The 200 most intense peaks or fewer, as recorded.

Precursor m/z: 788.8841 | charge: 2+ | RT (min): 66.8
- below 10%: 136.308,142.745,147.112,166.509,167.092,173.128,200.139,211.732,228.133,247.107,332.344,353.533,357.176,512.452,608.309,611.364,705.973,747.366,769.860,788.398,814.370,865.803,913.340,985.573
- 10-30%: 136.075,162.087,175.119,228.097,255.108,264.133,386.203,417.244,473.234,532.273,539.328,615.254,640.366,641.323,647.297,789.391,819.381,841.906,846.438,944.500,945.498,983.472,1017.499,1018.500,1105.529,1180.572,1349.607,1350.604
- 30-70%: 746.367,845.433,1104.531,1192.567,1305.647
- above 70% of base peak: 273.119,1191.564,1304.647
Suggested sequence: (+57.02)-SQLSC(+57.02)VVVDDIER
Reliability: leaning, 70%
Precursor neutral mass: 1575.754 Da
Explained peaks:
175.119 y1
417.244 y3
532.273 y4
647.297 y5
746.367 y6
845.433 y7
944.500 y8
1104.531 y9
1191.564 y10
1304.647 y11
273.119 b2
386.203 b3
473.234 b4
255.108 b2-18
615.254 b5-18
814.370 b7-17
747.366 y6 iso1
846.438 y7 iso1
945.498 y8 iso1
1105.529 y9 iso1
1192.567 y10 iso1
1305.647 y11 iso1

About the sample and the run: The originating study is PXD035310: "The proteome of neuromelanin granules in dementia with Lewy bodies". The analysed material came from Homo sapiens. The peptides come from proteins digested with trypsin. MS/MS on Orbitrap Fusion Lumos, fragmentation by HCD.